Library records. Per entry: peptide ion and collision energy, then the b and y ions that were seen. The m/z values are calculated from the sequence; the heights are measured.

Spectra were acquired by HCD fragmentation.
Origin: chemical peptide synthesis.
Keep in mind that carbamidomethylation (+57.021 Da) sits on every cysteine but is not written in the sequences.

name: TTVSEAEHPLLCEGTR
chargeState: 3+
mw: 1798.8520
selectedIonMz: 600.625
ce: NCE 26
mz_array: [799.386,749.851,203.103,706.335,945.482,641.814,849.909,541.774,473.245,533.264,622.261,606.296,735.345,1082.541,302.171,333.188,855.384]
intensity_array: [100,89,24,14,13,11,8,6,5,3,3,2,2,2,1,1,1]
label: ["y14++","y13++","b2","y12++","y8","y11++","y15++","y9++","y8++","b10++","y5","y10++","y6","y9","b3","y3","b8"]

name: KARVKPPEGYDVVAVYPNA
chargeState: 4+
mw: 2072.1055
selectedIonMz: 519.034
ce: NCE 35
mz_array: [621.336,670.870,301.151,755.922,720.404,464.214,805.457,414.559,204.098,563.822,583.404,453.780,482.290,356.240,455.309,504.284,634.320,886.988,200.139,447.582]
intensity_array: [100,94,74,29,24,15,14,10,9,9,5,4,3,2,2,2,2,2,1,1]
label: ["b11++","b12++","y3","b14++","b13++","y4","b15++","b11+++","y2","b10++","b5","b8++","b9++","b3","b4","b14+++","y6","b16++","b2","b12+++"]

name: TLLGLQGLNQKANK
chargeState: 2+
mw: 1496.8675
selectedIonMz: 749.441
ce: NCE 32
mz_array: [215.139,872.495,1170.659,642.375,1000.553,385.245,585.833,702.389,1283.743,332.193,261.156,460.288,1113.637,147.113,498.329,815.473,328.223,500.780,557.322,588.346,698.917,1237.726,626.387,683.409,1351.769,796.493,1038.594,1166.689,436.751]
intensity_array: [100,81,54,50,35,32,29,28,23,22,20,19,14,13,11,11,10,9,9,9,5,5,4,3,3,2,2,2,1]
label: ["b2","y8","y11","y12++","y9","b4","y11++","y6","y12","y3","y2","y4","y10","y1","b5","y7","b3","y9++","y10++","y5","y13++","b12","b6","b7","b13","b8","b10","b11","y8++"]

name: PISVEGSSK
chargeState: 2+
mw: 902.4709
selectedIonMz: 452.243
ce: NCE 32
mz_array: [693.341,806.425,378.198,507.241,211.144,606.309,234.145,147.113,298.176,321.177]
intensity_array: [100,28,19,19,17,9,8,6,6,5]
label: ["y7","y8","y4","y5","b2","y6","y2","y1","b3","y3"]

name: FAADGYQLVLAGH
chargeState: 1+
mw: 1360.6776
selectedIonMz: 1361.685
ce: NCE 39
mz_array: [156.077,213.098,284.135,219.113,397.219,405.177,290.150,625.262,753.320,462.198,496.288,866.404]
intensity_array: [100,78,48,38,26,21,14,14,13,7,7,7]
label: ["y1","y2","y3","b2","y4","b4","b3","b6","b7","b5","y5","b8"]

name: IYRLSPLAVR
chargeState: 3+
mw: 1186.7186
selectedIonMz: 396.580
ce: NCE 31
mz_array: [537.825,345.224,633.372,458.309,555.361,175.119,456.293,278.184,433.256,274.187,365.716,755.477,642.393,546.340,317.190,730.425,277.155,843.509]
intensity_array: [100,80,42,40,39,30,15,13,13,11,10,7,6,5,3,3,2,2]
label: ["y9++","y3","b5","y4","y5","y1","y8++","y5++","b3","y2","b6++","y7","y6","b4","b5++","b6","b2","b7"]

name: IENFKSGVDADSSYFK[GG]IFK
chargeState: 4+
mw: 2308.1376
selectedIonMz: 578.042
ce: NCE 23
mz_array: [689.678,732.692,243.134,796.472,649.403,294.181,147.113,398.739,588.780,407.265,480.271,959.535,567.303,717.849,675.812,632.296,651.663,660.335,839.410,523.787,951.947,1046.567,634.967,875.462,1008.489,357.177,504.245,624.817,830.878,1133.599,495.748,721.685,316.674,325.205,511.924,531.267,602.640,719.372,990.489,388.701]
intensity_array: [100,74,45,42,26,23,16,16,16,15,15,14,12,10,9,8,8,8,8,7,7,6,5,5,5,4,4,4,4,4,3,3,2,2,2,2,2,2,2,1]
label: ["y17+++","y18+++","b2","y5","y4","y2","y1","y5++","b11++","y3","y6++","y6","y8++","y11++","b13++","b12++","y16+++","y10++","y14++","y7++","b16++","y7","b16+++","b8","b17++","b3","b4","y9++","b15++","y8","b9++","b18+++","b5++","y4++","y12+++","b10++","y15+++","b6","b9","b7++"]

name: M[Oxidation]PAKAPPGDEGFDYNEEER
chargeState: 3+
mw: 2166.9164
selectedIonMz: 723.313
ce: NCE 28
mz_array: [954.380,839.353,676.290,534.245,1158.470,665.293,505.734,827.337,1101.448,1067.483,515.265,562.247,441.213,607.779,433.204,881.419,551.228,1010.948,245.095,304.162,962.421,1010.461,175.119,420.180,316.133,444.228,778.810,579.739,746.824,766.392,926.903,1287.512,306.662,383.699,612.317,862.855,355.189,644.260,803.846,868.367,1214.551,1329.578,1459.561,477.694,932.888]
intensity_array: [100,55,47,37,33,31,25,23,22,19,18,18,17,15,13,11,10,10,9,9,9,9,7,7,6,6,6,5,5,5,5,5,4,4,4,4,3,3,3,3,2,2,2,1,1]
label: ["y7","y6","y5","b11++","y9","b13++","b10++","y14++","y8","b11","b5","y4","b9++","b12++","y3","b9","y8++","y18++","b2","y2","y17++","b10","y1","y6++","b3","b4","y13++","y9++","b14++","b8","y16++","y10","b6++","b8++","b6","y15++","b7++","y10++","b15++","b16++","b12","b13","y12","y7++","b17++"]